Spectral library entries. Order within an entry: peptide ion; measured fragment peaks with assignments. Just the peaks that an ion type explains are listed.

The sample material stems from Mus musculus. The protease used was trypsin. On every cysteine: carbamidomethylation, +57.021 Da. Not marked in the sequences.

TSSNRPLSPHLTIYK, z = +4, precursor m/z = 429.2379
110.071 36 H immonium
129.102 97 y(1)-H2O+
130.086 60 y(1)-NH3+
136.076 100 Y immonium
147.113 63 y(1)+
161.092 54 a(2)+
189.087 22 b(2)+
292.165 10 y(2)-H2O+
310.176 54 y(2)+
387.726 13 y(6)++
431.238 26 b(12)+++
436.255 23 y(7)++
509.287 28 y(13)+++
509.621 35 y(13)+++ 13C
524.311 26 y(4)+
538.301 38 y(14)+++
586.812 47 b(11)-H2O++
595.819 25 b(11)++
637.398 22 y(5)+
774.447 15 y(6)+
871.503 11 y(7)+
Match confidence: 0.99

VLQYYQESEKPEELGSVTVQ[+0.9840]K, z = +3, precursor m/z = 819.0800
101.071 61 Q immonium
129.102 58 y(1)-H2O+
130.086 15 y(1)-NH3+
136.076 49 Y immonium
143.118 18 internal LG-CO
147.113 31 y(1)+
171.113 44 internal LG
185.165 100 a(2)+
213.160 49 b(2)+
242.150 29 internal LQ
258.145 19 y(2)-H2O+
264.134 17 internal QY-CO
276.156 22 y(2)+
292.129 29 internal QY
299.138 10 internal YY-CO
327.132 8 internal YY
341.218 45 b(3)+
375.223 13 y(3)+
455.192 14 internal QYY
476.272 28 y(4)+
504.284 14 b(4)+
594.310 15 y(11)++
658.358 9 y(12)++
719.392 30 y(7)+
766.401 12 y(14)++
830.916 18 y(15)++
885.943 8 y(16)-H2O++
886.435 27 y(16)-NH3++
894.942 17 y(16)++
961.523 10 y(9)+
976.478 45 y(17)++
1049.002 9 y(18)-H2O++
1058.009 54 y(18)++
1113.039 14 y(19)-H2O++
1113.526 34 y(19)-NH3++
1122.040 24 y(19)++
1187.613 81 y(11)+
1315.712 13 y(12)+
1531.789 9 y(14)+
Match confidence: 0.99